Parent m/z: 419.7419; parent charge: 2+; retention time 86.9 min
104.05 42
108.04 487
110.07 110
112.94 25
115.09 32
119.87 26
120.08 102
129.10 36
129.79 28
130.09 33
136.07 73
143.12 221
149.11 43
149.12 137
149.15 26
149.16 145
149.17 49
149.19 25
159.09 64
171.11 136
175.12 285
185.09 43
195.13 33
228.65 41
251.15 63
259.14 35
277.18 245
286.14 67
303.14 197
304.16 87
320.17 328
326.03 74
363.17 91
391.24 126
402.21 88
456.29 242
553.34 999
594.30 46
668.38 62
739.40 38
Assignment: DGLPALPR - fair
Fragment matches: 175.12 y(1), 228.65 y(4)++, 277.18 y(5)++, 286.14 b(3), 456.29 y(4), 553.34 y(5)

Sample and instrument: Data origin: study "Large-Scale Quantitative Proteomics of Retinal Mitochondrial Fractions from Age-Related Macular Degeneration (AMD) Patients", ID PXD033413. Organism(s): Homo sapiens. Experimental condition: material: retinal pigment epithelium, organelle-enriched fraction; clinical group: early AMD (Minnesota Grading System stage 2). Proteolysis was carried out with trypsin. Instrument = Orbitrap Fusion Lumos.